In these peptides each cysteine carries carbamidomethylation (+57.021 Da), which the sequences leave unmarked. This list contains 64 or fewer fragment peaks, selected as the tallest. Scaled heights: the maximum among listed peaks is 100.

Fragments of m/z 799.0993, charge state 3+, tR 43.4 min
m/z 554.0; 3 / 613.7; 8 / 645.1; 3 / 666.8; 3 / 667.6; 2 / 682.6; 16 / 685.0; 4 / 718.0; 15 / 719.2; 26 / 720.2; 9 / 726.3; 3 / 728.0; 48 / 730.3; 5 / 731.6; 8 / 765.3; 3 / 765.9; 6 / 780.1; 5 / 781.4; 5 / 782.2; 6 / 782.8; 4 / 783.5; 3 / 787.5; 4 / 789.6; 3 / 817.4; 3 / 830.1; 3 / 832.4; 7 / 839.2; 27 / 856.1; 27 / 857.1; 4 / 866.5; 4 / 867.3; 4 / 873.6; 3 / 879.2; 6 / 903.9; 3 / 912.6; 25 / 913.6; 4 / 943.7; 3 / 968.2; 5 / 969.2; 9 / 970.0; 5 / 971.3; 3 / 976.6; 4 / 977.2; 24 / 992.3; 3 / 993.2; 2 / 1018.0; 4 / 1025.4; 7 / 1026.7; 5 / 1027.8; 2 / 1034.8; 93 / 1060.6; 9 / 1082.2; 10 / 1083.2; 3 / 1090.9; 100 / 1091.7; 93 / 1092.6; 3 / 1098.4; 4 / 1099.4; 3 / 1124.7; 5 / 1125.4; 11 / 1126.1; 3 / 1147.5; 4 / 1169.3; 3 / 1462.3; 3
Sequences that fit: {"TLLDELLYAHKEHLPQFAEK": "99%"}
Mods: none
Formula: C111H171N27O32
Bond coverage: 15 of 19
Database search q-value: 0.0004
What each peak is: y10++ = 613.7 | y11++ = 682.6 | y12++ = 718.0 | y6+ = 719.2 | y6+ 13C = 720.2 | y18+++ = 728.0 | y7+ = 832.4 | b14++ = 839.2 | y14++ = 856.1 | y15++ = 912.6 | y8+ = 969.2 | y16++ = 977.2 | y17++ = 1034.8 | b18++ = 1060.6 | y18-H2O++ = 1082.2 | y18++ = 1090.9 | y9+ = 1098.4 | y9+ 13C = 1099.4 | b19++ = 1125.4 | y19++ = 1147.5

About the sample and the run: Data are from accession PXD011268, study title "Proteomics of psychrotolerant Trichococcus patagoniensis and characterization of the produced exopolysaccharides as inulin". Taxon: Trichococcus patagoniensis. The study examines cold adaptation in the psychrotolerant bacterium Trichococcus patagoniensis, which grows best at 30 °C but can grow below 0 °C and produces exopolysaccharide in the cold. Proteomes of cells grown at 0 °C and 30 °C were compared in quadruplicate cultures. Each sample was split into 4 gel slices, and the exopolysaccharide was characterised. Protease: trypsin. The mass spectrometer used was LTQ Orbitrap, with CID as the fragmentation method. Fragment m/z values are accurate only to about 0.5.